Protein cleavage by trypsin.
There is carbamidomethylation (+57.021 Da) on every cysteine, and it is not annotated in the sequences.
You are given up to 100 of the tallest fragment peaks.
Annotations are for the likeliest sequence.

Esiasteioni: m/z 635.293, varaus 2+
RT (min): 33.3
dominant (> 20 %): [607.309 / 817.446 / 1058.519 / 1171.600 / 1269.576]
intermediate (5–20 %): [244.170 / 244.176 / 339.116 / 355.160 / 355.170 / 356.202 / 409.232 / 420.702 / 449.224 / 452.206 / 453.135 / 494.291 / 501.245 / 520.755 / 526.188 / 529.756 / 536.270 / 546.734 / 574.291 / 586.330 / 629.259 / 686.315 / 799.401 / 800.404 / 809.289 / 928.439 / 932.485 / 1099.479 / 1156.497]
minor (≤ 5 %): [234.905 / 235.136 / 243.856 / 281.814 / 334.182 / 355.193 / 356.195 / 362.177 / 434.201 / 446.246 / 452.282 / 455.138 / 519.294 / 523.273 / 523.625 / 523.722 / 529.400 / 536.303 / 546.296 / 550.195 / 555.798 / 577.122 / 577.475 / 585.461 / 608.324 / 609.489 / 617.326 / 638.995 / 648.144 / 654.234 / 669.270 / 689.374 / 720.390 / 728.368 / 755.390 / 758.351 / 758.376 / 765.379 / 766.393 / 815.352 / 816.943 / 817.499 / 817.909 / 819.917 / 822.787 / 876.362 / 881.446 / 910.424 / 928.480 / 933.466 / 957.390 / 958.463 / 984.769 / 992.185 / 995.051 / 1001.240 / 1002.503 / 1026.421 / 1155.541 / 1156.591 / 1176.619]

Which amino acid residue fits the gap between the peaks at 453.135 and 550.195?
The spacing comes out at 97.060. That corresponds to proline (P), residue mass 97.053.

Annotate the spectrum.
244.170 -> y(2) +PK | 536.270 -> y(4) +YE | 607.309 -> y(5) +A | 720.390 -> y(6) +L | 817.446 -> y(7) +P | 409.232 -> y(7)++ | 932.485 -> y(8) +D | 1099.479 -> y(9) +S(ph) | 1156.497 -> y(10) +G | 453.135 -> b(4) | 550.195 -> b(5) +P | 1026.421 -> b(9) | 355.193 -> y(3)-H2O | 800.404 -> y(7)-NH3 | 501.245 -> y(9)-H3PO4++ | 1058.519 -> y(10)-H3PO4 | 529.756 -> y(10)-H3PO4++ | 355.160 -> b(4)-H3PO4 | 452.206 -> b(5)-H3PO4 | 799.401 -> b(8)-H3PO4 | 928.439 -> b(9)-H3PO4 | 1269.576 -> p | 574.291 -> int(PLAYE)

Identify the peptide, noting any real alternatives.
{"IGS(ph)DPLAYEPK": "almost certain, 99%"}